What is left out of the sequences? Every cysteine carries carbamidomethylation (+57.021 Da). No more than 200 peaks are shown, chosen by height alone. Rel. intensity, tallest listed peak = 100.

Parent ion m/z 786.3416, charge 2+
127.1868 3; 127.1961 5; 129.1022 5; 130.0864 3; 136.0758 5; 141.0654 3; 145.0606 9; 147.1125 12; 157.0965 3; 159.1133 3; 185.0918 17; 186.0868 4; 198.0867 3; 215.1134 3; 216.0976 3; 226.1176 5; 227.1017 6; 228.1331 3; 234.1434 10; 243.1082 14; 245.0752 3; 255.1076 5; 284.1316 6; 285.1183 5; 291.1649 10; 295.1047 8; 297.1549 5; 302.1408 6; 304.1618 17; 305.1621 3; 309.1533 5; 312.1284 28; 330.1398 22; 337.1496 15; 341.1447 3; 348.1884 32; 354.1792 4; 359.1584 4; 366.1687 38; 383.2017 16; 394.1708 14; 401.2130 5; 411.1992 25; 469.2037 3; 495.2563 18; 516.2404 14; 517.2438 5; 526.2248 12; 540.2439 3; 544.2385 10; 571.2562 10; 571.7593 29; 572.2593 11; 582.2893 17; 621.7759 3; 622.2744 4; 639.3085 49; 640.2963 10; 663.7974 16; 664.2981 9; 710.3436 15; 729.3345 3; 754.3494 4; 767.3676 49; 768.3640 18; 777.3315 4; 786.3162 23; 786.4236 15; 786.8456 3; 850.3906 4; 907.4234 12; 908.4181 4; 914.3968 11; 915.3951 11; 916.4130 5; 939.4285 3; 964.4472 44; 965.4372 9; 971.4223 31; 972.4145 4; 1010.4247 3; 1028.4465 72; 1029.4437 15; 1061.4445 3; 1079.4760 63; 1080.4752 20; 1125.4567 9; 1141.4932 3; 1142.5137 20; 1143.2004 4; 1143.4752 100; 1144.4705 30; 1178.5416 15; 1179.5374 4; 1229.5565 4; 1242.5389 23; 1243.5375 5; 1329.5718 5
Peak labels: y1 +K 147.1125 | y2 +S 234.1434 | y3 +G 291.1649 | y4 +G 348.1884 | y5 +F 495.2563 | y6 +S 582.2893 | y7 +G 639.3085 | y8 +A 710.3436 | y9 +G 767.3676 | y10 +M(ox) 914.3968 | y11 +G 971.4223 | y12 +G 1028.4465 | y13 +D 1143.4752 | y14 +V 1242.5389 | y14++ 621.7759 | y15 +S 1329.5718 | b3 +GGA 186.0868 | b4 +G 243.1082 | b5 +S 330.1398 | b7 +VD 544.2385 | y1-H2O 129.1022 | y1-NH3 130.0864 | y7-NH3 622.2744 | y11-CH4SO 907.4234 | y12-CH4SO 964.4472 | y12-H2O 1010.4247 | y13-CH4SO 1079.4760 | y13-H2O 1125.4567 | y14-CH4SO 1178.5416 | b5-H2O 312.1284 | b6-H2O 411.1992 | b7-H2O 526.2248 | a4 215.1134 | a7 516.2404 | p-H2O++ 777.3315 | GS internal 145.0606 | AGS-H2O internal 198.0867 | AGS internal 216.0976 | GSVD internal 359.1584 | a7 isotope 517.2438 | y9 isotope 768.3640 | y10 isotope 915.3951 | y12 isotope 1029.4437 | y13-CH4SO isotope 1080.4752 | y13 isotope 1144.4705 | y14-CH4SO isotope 1179.5374 | y14 isotope 1243.5375
ID: GGAGSVDGGM(ox)GAGSFGGSK
Confidence in the match: near certain, 99%
Modifications: oxidation on M10; Calculated mass: 1570.6682 Da; Precursor mass error: +0.3 ppm; Intensity explained: 68%; Residues whose order the peaks leave open: G1-A3

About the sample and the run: The proteins were cleaved with trypsin. Spectra were acquired by HCD fragmentation.